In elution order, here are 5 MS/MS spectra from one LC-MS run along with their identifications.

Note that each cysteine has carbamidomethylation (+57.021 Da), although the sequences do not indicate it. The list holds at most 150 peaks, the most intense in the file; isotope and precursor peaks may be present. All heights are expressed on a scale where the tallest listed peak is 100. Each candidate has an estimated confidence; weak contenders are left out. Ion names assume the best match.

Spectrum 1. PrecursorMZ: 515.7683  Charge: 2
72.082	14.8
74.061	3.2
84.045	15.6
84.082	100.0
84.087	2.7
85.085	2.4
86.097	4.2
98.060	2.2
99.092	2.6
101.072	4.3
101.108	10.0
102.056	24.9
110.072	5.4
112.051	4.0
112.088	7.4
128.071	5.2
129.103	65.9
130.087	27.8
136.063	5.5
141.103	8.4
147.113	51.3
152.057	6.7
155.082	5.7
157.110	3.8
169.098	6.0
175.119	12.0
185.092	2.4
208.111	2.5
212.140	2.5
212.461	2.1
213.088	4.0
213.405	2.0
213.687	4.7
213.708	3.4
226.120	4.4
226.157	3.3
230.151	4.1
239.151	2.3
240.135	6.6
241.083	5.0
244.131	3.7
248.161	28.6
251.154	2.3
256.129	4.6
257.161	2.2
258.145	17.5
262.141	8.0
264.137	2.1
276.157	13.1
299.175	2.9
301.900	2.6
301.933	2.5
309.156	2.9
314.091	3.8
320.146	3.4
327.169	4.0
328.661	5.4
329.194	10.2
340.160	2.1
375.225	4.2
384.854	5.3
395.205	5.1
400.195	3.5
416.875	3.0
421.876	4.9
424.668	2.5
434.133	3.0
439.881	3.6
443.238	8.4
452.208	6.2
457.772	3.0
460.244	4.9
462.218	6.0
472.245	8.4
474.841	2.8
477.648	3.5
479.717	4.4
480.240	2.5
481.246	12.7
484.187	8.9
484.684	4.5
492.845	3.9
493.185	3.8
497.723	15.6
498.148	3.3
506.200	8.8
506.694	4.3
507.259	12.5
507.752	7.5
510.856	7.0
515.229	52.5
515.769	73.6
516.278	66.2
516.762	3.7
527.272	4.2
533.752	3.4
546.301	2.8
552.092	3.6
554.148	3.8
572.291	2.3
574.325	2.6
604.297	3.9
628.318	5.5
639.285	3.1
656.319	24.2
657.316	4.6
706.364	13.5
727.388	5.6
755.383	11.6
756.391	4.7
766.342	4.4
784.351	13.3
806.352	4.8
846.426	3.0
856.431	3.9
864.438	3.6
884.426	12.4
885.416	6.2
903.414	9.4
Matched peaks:
147.11	y_1 +K
276.16	y_2 +E
375.23	y_3 +V
527.27	b_4
264.14	b_4²⁺
656.32	b_5 +E
328.66	b_5²⁺
755.38	b_6 +V
884.43	b_7 +E
129.10	y_1-H2O
130.09	y_1-NH3
258.15	y_2-H2O
639.29	b_5-NH3
320.15	b_5-NH3²⁺
628.32	a_5
727.39	a_6
856.43	a_7
507.26	parent-NH3²⁺
515.77	parent²⁺
72.08	immonium V
84.05	immonium E-H2O
84.08	immonium K-NH3
101.07	immonium Q
101.11	immonium K
102.06	immonium E
112.09	immonium R-NH3
85.09	immonium K-NH3 iso1
756.39	b_6 iso1
Assignment: RQNQEVEK
Confidence in the match: fairly high
Runners-up: none in contention
PTMs: none | Backbone bonds with an ion: 4 of 7 | Organism: Homo sapiens

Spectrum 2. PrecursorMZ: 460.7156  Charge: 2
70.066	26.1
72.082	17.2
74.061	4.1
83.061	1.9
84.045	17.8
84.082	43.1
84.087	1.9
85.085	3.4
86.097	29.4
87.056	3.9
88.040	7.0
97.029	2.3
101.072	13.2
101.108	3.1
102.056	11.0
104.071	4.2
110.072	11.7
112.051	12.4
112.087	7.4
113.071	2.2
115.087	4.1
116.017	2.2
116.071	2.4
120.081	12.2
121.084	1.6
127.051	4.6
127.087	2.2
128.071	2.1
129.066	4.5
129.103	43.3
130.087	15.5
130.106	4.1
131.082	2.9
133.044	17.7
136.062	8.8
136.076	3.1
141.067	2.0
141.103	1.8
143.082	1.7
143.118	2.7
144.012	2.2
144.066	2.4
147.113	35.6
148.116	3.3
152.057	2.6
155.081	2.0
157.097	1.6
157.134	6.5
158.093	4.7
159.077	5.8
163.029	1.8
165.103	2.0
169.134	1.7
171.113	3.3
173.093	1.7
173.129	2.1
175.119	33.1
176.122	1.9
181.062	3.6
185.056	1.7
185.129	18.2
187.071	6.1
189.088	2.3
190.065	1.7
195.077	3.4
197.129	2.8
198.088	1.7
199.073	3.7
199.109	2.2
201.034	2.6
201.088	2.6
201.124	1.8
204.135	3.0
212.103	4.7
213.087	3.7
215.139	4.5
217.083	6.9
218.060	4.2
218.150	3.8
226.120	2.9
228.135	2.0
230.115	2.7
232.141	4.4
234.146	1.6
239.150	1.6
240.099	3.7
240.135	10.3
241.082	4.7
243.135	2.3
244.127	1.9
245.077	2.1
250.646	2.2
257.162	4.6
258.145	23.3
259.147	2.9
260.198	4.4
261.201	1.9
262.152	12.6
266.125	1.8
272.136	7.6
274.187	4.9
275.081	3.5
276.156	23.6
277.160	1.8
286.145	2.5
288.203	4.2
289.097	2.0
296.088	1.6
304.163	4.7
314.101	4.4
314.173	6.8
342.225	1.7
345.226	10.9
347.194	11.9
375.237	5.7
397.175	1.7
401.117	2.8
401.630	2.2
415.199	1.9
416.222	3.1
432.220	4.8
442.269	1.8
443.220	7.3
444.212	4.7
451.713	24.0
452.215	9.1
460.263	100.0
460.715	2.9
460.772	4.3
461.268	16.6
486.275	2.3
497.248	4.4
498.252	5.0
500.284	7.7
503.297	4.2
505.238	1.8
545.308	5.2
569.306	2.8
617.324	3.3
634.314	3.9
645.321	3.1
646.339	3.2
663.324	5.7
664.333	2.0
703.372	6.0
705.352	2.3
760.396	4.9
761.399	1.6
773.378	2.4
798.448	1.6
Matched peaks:
175.12	y_1 +R
304.16	y_2 +E
432.22	y_3 +Q
545.31	y_4 +L
703.37	y_6 +GT
760.40	y_7 +G
218.06	b_2 +CG
275.08	b_3 +G
158.09	y_1-NH3
415.20	y_3-NH3
133.04	a_1
190.07	a_2
451.71	parent-H2O²⁺
460.72	parent²⁺
74.06	immonium T
84.05	immonium E-H2O
86.10	immonium L/I
101.07	immonium Q
102.06	immonium E
112.09	immonium R-NH3
176.12	y_1 iso1
452.22	parent-H2O²⁺ iso1
761.40	y_7 iso1
Assignment: CGGTLQER
Confidence in the match: high
Runners-up: none in contention
PTMs: only the fixed ones | Backbone bonds with an ion: 7 of 7 | Organism: Homo sapiens

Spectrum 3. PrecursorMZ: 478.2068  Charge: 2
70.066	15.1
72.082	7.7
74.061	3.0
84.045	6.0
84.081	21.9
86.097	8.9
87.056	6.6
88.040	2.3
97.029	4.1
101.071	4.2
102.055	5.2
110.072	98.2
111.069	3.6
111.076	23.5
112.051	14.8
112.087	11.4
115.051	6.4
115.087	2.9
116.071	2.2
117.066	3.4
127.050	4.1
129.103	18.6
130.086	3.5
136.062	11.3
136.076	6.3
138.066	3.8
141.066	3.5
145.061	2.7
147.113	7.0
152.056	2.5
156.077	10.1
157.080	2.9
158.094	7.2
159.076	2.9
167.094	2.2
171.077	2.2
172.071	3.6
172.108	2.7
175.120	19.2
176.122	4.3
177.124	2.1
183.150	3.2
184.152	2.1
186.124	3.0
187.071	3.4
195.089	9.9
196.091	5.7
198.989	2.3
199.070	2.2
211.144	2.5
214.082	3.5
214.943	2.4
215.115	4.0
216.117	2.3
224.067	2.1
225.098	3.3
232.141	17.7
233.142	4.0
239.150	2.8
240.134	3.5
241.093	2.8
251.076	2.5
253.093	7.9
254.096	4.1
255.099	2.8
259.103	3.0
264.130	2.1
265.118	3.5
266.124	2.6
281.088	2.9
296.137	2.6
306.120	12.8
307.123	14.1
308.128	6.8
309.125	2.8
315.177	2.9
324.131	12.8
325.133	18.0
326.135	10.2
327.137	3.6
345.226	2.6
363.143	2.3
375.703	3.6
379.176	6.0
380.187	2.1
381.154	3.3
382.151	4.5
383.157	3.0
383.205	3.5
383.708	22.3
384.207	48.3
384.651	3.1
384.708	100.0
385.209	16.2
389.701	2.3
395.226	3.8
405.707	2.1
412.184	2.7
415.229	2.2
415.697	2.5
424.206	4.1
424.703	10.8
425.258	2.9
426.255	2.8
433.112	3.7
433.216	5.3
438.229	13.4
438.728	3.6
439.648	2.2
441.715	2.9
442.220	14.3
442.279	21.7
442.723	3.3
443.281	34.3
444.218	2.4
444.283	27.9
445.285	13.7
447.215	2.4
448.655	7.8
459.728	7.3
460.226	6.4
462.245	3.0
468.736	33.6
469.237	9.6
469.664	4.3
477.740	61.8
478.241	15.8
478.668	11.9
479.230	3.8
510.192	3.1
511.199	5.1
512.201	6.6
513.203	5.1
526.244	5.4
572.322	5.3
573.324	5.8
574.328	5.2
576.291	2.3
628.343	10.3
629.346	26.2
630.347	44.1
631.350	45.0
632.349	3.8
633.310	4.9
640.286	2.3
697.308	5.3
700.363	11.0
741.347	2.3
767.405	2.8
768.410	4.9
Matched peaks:
175.12	y_1 +R
232.14	y_2 +G
379.18	y_3 +M[Oxidation]
526.24	y_4 +F
640.29	y_5 +N
697.31	y_6 +G
115.05	b_2 +GG
172.07	b_3 +G
259.10	b_4 +S
158.09	y_1-NH3
215.12	y_2-NH3
315.18	y_3-CH4SO
462.25	y_4-CH4SO
576.29	y_5-CH4SO
633.31	y_6-CH4SO
412.18	y_8-H2O²⁺
241.09	b_4-H2O
87.06	a_2
112.09	immonium R-NH3
176.12	y_1 iso1
233.14	y_2 iso1
Assignment: GGGSGNFM[Oxidation]GR
Confidence in the match: fairly high
Runners-up: none in contention
PTMs: oxidation on M8 | Backbone bonds with an ion: 8 of 9 | Organism: Homo sapiens

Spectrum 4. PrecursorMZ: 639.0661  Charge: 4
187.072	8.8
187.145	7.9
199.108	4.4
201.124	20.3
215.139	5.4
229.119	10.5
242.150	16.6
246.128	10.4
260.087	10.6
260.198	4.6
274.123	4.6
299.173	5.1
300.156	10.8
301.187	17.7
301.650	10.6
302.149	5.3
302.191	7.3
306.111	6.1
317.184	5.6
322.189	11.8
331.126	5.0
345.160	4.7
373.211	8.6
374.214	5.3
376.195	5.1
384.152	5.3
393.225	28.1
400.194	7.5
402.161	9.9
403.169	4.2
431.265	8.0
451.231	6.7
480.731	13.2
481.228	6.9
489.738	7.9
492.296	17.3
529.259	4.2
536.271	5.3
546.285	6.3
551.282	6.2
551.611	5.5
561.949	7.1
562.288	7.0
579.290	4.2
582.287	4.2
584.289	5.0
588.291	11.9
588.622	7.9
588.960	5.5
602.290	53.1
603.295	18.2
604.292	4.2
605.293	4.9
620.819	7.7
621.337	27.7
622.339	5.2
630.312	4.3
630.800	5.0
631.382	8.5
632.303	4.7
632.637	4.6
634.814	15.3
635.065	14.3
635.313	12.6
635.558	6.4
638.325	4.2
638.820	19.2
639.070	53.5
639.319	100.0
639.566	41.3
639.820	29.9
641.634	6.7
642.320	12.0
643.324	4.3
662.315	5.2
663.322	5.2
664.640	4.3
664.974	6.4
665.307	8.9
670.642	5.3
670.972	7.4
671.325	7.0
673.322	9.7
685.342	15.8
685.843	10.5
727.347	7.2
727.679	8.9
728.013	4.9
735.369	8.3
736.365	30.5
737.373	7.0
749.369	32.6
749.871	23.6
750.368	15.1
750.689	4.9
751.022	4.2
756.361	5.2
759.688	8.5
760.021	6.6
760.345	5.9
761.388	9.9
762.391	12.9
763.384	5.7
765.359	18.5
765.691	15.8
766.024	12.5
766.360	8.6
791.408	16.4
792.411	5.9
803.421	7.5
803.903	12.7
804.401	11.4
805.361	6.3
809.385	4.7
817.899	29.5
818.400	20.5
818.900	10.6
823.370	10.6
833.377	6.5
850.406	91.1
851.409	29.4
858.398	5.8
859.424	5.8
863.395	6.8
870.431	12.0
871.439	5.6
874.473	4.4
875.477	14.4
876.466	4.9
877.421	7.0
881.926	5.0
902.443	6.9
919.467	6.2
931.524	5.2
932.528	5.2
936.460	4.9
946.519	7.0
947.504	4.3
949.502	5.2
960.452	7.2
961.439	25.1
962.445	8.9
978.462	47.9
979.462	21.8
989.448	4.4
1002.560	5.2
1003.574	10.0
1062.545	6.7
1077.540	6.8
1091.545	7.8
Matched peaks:
260.20	y_2 +LK
431.27	y_4 +GN
631.38	y_6 +SL
791.41	y_7 +C
919.47	y_8 +Q
561.95	y_14³⁺
1077.54	y_18²⁺
400.19	b_3 +RQD
642.32	b_5 +LE
870.43	b_7 +VE
620.82	b_10²⁺ +VRD
685.34	b_11²⁺ +E
749.37	b_12²⁺ +Q
817.90	b_13²⁺ +H
881.93	b_14²⁺ +Q
588.29	b_14³⁺
641.63	b_15³⁺ +C
670.64	b_16³⁺ +S
727.35	b_18³⁺ +LG
765.36	b_19³⁺ +N
902.44	y_8-NH3
451.23	y_8-H2O²⁺
584.29	y_10-NH3²⁺
809.39	b_13-NH3²⁺
634.81	parent-NH3⁴⁺
639.07	parent⁴⁺
562.29	y_14³⁺ iso1
588.62	b_14³⁺ iso1
588.96	b_14³⁺ iso2
635.07	parent-NH3⁴⁺ iso1
635.31	parent-NH3⁴⁺ iso2
639.32	parent⁴⁺ iso1
639.57	parent⁴⁺ iso2
639.82	parent⁴⁺ iso3
643.32	b_5 iso1
670.97	b_16³⁺ iso1
685.84	b_11²⁺ iso1
727.68	b_18³⁺ iso1
728.01	b_18³⁺ iso2
749.87	b_12²⁺ iso1
750.37	b_12²⁺ iso2
765.69	b_19³⁺ iso1
766.02	b_19³⁺ iso2
766.36	b_19³⁺ iso3
792.41	y_7 iso1
818.40	b_13²⁺ iso1
818.90	b_13²⁺ iso2
871.44	b_7 iso1
Assignment: RQDLEVEVRDEQHQCSLGNLK
Confidence in the match: high
Runners-up: none in contention
PTMs: only the fixed ones | Backbone bonds with an ion: 13 of 20 | Organism: Homo sapiens

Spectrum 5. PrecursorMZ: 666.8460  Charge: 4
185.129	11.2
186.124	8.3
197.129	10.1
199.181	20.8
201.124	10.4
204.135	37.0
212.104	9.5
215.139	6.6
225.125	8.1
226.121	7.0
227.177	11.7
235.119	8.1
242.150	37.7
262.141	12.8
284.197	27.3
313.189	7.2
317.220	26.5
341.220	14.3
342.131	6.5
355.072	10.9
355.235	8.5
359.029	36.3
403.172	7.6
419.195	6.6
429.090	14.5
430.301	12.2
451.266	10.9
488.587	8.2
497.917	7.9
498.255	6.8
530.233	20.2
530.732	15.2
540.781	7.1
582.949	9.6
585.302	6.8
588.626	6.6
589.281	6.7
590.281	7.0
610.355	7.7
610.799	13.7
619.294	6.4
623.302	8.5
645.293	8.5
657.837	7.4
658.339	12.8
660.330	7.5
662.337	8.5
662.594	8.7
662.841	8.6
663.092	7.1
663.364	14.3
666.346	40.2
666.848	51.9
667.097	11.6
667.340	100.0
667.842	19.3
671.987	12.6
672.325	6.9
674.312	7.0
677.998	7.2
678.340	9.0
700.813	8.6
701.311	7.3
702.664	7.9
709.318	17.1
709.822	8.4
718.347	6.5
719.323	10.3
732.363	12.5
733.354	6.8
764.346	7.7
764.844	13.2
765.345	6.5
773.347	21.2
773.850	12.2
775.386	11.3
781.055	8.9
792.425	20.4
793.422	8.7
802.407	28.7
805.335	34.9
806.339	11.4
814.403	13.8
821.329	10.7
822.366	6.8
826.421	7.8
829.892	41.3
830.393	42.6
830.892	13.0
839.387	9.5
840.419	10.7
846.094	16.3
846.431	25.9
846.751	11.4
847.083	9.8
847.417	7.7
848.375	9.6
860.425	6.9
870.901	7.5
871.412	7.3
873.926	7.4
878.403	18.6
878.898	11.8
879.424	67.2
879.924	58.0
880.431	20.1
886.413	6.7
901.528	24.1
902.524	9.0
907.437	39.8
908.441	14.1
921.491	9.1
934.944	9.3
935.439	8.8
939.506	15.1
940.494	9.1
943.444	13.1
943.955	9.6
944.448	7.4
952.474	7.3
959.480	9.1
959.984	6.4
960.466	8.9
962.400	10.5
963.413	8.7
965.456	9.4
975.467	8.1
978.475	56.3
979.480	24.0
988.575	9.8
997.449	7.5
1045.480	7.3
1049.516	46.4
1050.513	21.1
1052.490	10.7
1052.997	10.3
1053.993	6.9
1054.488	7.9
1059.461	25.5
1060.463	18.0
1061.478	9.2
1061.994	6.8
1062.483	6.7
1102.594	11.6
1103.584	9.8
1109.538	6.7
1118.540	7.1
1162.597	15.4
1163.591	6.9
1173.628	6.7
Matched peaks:
204.14	y_2 +GK
317.22	y_3 +I
430.30	y_4 +I
901.53	y_8
451.27	y_8²⁺
1102.59	y_10 +NS
1173.63	y_11 +A
959.48	y_18²⁺
846.09	y_24³⁺
610.36	b_6
497.92	b_14³⁺
588.63	b_17³⁺ +ANS
674.31	b_19³⁺ +PC
186.12	y_2-H2O
907.44	y_17-NH3²⁺
873.93	b_17-NH3²⁺
1052.49	b_20-H2O²⁺
1109.54	b_21-NH3²⁺
662.34	parent-H2O⁴⁺
662.59	parent-NH3⁴⁺
666.85	parent⁴⁺
284.20	internal-IIG
498.26	b_14³⁺ iso1
662.84	parent-NH3⁴⁺ iso1
663.09	parent-NH3⁴⁺ iso2
667.10	parent⁴⁺ iso1
846.43	y_24³⁺ iso1
902.52	y_8 iso1
959.98	y_18²⁺ iso1
1053.00	b_20-H2O²⁺ iso1
Assignment: KPVGEVHSQFSTGHANSPCTIIIGK
Confidence in the match: fairly high
Runners-up: none in contention
PTMs: only the fixed ones | Backbone bonds with an ion: 10 of 24 | Organism: Homo sapiens

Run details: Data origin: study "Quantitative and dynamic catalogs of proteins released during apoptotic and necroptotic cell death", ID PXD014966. The sample derives from Homo sapiens. The protease used was trypsin. Ion dissociation was performed by HCD.